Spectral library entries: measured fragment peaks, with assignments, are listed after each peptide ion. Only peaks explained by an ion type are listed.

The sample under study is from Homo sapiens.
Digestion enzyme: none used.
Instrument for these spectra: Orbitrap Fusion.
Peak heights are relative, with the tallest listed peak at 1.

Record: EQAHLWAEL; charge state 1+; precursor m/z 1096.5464
258.110,0.051 "b2"
322.189,0.140 "internal AHL"
329.147,0.090 "b3"
438.210,0.429 "a4"
448.195,0.593 "b4-H2O"
466.205,1.000 "b4"
551.294,0.450 "a5"
561.280,0.091 "b5-H2O"
579.290,0.556 "b5"
737.373,0.103 "a6"
747.355,0.088 "b6-H2O"
765.372,0.197 "b6"
836.408,0.254 "b7"
Conf.: near certain, 99%

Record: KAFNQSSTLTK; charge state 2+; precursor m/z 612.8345
101.071,0.024 "imm Q"
101.107,0.038 "a1"
120.081,0.083 "imm F"
129.103,0.643 "y1-H2O"
130.087,0.082 "y1-NH3"
147.113,0.192 "y1"
200.140,0.090 "b2"
216.098,0.040 "internal QS"
230.151,0.095 "y2-H2O"
243.109,0.039 "internal NQ"
248.161,0.301 "y2"
329.198,0.046 "b3-H2O"
347.207,0.035 "b3"
361.246,0.048 "y3"
444.224,0.028 "b4-NH3"
462.295,0.030 "y4"
531.272,0.126 "b10-NH3++"
549.326,0.105 "y5"
636.359,0.210 "y6"
747.394,0.041 "y7-NH3"
764.418,0.132 "y7"
846.411,0.164 "b8-H2O"
847.402,0.044 "b8-NH3"
864.422,0.233 "b8"
878.462,0.291 "y8"
959.490,0.150 "b9-H2O"
977.507,0.197 "b9"
1007.515,0.049 "y9-H2O"
1025.529,0.497 "y9"
1060.542,0.070 "b10-H2O"
1078.559,0.134 "b10"
1096.567,0.522 "y10"
1224.667,1.000 "p"
Conf.: near certain, 99%